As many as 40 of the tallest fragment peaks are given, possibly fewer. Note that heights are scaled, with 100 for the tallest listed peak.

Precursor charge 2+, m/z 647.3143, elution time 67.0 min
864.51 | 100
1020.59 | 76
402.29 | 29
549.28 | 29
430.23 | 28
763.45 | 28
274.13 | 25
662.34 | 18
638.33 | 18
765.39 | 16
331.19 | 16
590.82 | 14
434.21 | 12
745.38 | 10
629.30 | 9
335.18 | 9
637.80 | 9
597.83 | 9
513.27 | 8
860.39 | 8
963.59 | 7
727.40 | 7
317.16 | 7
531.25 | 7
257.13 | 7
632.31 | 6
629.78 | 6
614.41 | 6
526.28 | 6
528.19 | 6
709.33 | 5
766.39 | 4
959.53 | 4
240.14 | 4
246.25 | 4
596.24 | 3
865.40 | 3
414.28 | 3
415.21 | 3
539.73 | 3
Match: LC(+57.02)GVTTLDVC(+57.02)R
Chance of being right: 99%
Runners-up: nothing close
Modified residues: carbamidomethylation on C2 and carbamidomethylation on C10
Elemental formula: C52H92N16O18S2
Calculated mass: 1292.6217 Da
Mass error: -5.9 ppm
Matched intensity: 84%
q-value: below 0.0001
Source protein: Malate dehydrogenase (AB1Y20_004285, A0AB34IXR5)
Protein positions: 171-181
Residues the ladder does not order: C10-R11
Explained peaks: 246.25 a2; 257.13 b2-NH3; 274.13 b2; 317.16 y2-H2O; 331.19 b3; 335.18 y2; 402.29 a4; 430.23 b4; 434.21 y3; 513.27 b5-H2O; 549.28 y4; 590.82 y10²⁺; 614.41 b6-H2O; 632.31 b6; 638.33 precursor-H2O²⁺; 662.34 y5; 727.40 b7-H2O; 745.38 b7; 763.45 y6; 860.39 b8; 864.51 y7; 865.40 y7 iso1; 959.53 b9; 963.59 y8; 1020.59 y9

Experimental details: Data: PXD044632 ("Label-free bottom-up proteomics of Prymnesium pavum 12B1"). Source organism: Prymnesium parvum. Sample conditions: strain: 12B1; material: lyophilized cell pellet; extract: tryptic peptides (urea/SDS lysate). Proteins were subjected to digestion with trypsin. Run on Orbitrap Fusion, fragmented with CID. Fragment masses are of low resolution, good to about 0.5 m/z.